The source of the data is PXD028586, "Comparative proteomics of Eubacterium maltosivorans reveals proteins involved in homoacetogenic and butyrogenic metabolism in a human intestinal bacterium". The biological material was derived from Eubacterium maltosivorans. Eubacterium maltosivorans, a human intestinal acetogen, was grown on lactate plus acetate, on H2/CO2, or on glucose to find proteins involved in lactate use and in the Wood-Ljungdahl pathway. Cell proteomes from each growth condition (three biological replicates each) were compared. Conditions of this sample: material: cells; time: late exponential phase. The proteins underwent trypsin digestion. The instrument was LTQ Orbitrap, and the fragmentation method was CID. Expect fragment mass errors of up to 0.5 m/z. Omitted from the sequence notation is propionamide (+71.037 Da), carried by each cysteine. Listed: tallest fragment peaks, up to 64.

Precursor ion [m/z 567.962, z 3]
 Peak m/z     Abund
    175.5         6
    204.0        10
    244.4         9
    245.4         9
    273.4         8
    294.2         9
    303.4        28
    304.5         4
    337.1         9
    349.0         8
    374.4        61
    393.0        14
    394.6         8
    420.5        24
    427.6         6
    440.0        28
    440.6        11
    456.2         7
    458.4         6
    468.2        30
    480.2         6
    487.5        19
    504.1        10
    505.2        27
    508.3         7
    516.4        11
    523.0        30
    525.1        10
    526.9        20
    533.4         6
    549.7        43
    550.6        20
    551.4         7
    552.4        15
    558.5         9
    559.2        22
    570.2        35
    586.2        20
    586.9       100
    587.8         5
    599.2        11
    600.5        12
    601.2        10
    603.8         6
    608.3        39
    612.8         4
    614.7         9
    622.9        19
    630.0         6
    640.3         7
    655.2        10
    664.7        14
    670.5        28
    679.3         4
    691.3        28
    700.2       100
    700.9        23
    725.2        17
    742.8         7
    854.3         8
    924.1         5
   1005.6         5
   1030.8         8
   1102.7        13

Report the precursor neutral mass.
The neutral mass is 1700.864 Da, from (m/z − 1.00728) × 3.

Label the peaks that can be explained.
y1 = 175.5, y4++ = 244.4, y2 = 303.4, y3 = 374.4, b4 = 458.4, y4 = 487.5, b9++ = 516.4, y10-H2O++ = 549.7, y10++ = 558.5, y5 = 600.5, b11++ = 608.3, y11++ = 622.9, b13++ = 700.2, b10 = 1102.7

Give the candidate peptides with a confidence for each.
ETNLESEVEALIAQR, probability 0.99

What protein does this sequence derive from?
Cysteine--tRNA ligase (cysS, A0A4P9C7G6), residues 413 to 427.

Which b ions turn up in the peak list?
b4, b9, b10, b11 and b13.

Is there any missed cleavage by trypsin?
No, none.